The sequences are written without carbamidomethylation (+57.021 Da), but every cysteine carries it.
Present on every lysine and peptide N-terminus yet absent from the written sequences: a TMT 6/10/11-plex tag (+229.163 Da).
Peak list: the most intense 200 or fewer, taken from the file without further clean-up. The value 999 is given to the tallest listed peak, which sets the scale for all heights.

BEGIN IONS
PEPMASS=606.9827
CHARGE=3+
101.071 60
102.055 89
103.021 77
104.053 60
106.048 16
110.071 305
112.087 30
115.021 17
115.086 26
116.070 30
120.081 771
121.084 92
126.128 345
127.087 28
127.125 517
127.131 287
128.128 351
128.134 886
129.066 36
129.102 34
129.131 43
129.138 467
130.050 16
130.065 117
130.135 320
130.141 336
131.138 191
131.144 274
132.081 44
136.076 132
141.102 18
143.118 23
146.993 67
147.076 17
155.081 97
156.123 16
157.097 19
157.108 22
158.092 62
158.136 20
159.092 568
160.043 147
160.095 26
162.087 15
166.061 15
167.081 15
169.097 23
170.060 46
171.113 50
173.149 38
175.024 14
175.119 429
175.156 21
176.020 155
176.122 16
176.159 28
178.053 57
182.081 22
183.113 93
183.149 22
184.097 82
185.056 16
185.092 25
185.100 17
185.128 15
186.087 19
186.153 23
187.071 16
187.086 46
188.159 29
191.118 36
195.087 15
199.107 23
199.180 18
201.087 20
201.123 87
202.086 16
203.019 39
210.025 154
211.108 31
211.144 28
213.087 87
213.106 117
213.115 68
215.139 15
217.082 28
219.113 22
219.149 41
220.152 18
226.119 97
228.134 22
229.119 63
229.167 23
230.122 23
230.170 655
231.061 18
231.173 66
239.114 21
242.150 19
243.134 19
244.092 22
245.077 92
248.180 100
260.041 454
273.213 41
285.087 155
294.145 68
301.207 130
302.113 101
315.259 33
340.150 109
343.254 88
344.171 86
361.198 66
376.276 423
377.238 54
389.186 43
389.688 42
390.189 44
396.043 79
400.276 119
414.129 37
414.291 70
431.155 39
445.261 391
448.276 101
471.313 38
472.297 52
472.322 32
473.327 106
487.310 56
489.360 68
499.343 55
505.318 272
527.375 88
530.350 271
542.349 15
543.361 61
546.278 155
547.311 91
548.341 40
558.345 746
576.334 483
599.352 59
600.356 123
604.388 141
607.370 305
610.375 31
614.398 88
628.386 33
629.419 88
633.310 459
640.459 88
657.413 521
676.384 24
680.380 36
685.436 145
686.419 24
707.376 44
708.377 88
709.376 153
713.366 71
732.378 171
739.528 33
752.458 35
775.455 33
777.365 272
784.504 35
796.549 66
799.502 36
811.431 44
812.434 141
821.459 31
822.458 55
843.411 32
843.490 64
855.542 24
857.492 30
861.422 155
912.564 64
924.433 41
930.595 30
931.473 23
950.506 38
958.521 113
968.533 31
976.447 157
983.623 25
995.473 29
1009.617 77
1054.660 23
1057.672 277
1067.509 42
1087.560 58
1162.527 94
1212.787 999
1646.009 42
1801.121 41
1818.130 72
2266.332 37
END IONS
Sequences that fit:
1) TNLVWDEVSGQWR 99%
Modifications: only the fixed ones | Calculated monoisotopic mass: 1817.9263 Da | Explained intensity: 44% | From protein: Ribosome biogenesis regulatory protein homolog (RRS1, Q15050) | Protein positions: 129-141 | Organism: Homo sapiens | Observed mass: 1817.926 Da | Residues whose order the peaks leave open: T1-N2, G10-Q11
Matched peaks: y1 (175.12); y2 (361.20); y4 (546.28); y5 (633.31); y6 (732.38); y7 (861.42); y8 (976.45); y9 (1162.53); b2 (445.26); b3 (558.35); b4 (657.41); b5 (843.49); b6 (958.52); b7 (1087.56); y1-H2O (157.11); y1-NH3 (158.09); y2-NH3 (344.17); y7-H2O (843.41); a3 (530.35); a4 (629.42); internal-WDE (431.16); Q immonium (101.07); E immonium (102.06); R-NH3 immonium (112.09); W immonium (159.09); intact tag (230.17); reporter ion (126.13); reporter ion (127.13); reporter ion (127.13); reporter ion (128.13); reporter ion (128.13); reporter ion (129.13); reporter ion (129.14); reporter ion (130.14); reporter ion (130.14); reporter ion (131.14); reporter ion (131.14); W immonium M+1 (160.10); y1 M+1 (176.12); intact tag M+1 (231.17)

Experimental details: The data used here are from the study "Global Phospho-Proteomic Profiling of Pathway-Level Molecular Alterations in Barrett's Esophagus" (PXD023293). Material from Homo sapiens was analysed. Sample conditions: material: esophageal biopsy; multiplexed: Barrett's esophagus, paired adjacent normal and non-Barrett's control biopsies. The proteins had been digested by trypsin. Instrument | Q Exactive HF-X. These are deconvoluted peaks, so an ion of higher charge, the precursor included, can appear at its 1+ m/z.